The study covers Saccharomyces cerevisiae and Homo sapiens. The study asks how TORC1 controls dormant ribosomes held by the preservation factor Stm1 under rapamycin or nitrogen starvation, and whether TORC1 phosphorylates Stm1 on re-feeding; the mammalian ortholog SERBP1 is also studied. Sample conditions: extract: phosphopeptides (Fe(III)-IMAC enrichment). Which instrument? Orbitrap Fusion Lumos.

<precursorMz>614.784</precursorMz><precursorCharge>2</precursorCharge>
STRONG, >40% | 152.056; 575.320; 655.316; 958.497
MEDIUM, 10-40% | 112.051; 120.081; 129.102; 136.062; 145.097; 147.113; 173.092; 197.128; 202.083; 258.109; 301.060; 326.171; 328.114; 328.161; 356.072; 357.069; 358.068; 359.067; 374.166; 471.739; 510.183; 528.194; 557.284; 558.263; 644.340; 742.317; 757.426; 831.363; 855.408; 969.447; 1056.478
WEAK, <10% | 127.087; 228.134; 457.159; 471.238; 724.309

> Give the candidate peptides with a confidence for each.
{"ATSNLS[+79.9663]PPSFK": "99%"}

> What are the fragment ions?
y1 147.113, y5 575.320, y6 742.317, y7 855.408, y8 969.447, y9 1056.478, b2 173.092, b4 374.166, y1-H2O 129.102, y6-H3PO4 644.340, y6-H2O 724.309, y7-H3PO4 757.426, y9-H3PO4 958.497, a2 145.097, internal SN 202.083, internal NL 228.134, immonium F 120.081

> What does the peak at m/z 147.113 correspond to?
The ion observed at m/z 147.113 is y1. It represents the last residue (K), charge 1+.